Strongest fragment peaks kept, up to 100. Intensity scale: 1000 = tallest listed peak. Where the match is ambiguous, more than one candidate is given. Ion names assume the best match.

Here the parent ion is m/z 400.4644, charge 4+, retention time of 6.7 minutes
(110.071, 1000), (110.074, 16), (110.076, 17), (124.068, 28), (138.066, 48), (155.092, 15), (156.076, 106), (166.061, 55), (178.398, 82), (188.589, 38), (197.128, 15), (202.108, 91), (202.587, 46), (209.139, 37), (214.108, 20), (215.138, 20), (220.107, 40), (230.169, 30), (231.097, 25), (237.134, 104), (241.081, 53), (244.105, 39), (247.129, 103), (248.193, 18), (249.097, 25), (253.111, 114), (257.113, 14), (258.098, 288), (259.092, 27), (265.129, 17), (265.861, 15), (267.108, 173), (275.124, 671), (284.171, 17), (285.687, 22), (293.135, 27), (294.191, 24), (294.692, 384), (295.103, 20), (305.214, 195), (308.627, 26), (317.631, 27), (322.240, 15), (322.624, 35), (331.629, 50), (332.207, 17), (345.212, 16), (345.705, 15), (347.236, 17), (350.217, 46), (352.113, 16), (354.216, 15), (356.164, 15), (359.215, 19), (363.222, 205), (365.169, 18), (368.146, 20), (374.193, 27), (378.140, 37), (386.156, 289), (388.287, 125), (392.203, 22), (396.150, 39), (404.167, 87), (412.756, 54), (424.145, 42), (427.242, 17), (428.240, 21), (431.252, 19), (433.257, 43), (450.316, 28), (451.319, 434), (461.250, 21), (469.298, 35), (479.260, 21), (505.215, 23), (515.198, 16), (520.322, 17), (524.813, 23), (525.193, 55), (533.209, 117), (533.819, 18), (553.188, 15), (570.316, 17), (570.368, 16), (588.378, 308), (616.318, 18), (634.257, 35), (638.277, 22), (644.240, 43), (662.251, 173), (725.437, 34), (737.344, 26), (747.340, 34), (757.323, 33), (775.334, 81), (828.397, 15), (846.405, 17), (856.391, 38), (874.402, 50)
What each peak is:
451.319 → y1
588.378 → y2
294.692 → y2++
725.437 → y3
363.222 → y3++
412.756 → y4++
469.298 → y5++
533.819 → y6++
275.124 → b2
138.066 → b2++
404.167 → b3
202.587 → b3++
533.209 → b4
267.108 → b4++
662.251 → b5
331.629 → b5++
775.334 → b6
874.402 → b7
570.368 → y2-H2O
524.813 → y6-H2O++
257.113 → b2-H2O
386.156 → b3-H2O
515.198 → b4-H2O
644.240 → b5-H2O
322.624 → b5-H2O++
757.323 → b6-H2O
856.391 → b7-H2O
247.129 → a2
505.215 → a4
634.257 → a5
747.340 → a6
846.405 → a7
209.139 → int VH-CO
231.097 → int EE-CO
237.134 → int VH
241.081 → int EE-H2O
259.092 → int EE
350.217 → int IVH
374.193 → int VHH
378.140 → int HEE-H2O
396.150 → int HEE
479.260 → int EIVH
525.193 → int HEEE
110.071 → immonium H
305.214 → tag ion
Likeliest peptide: HHEEEIVHHK[TMTpro] - 99%
Formula: C64[13C]7H108N20[15N]2O20 | Calculated monoisotopic mass: 1597.8286 Da | Error: -0.1 ppm | Share of listed intensity explained: 74% | Bond coverage: 8 of 9 | Source protein: ATPase inhibitor, mitochondrial (ATP5IF1, Q9UII2) | Residues: 73-82

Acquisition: The sample is from Homo sapiens. Recorded for this sample: extract: phosphopeptide enrichment (Fe-NTA). Proteolysis was carried out with trypsin. Which instrument and fragmentation? Orbitrap Fusion Lumos and HCD.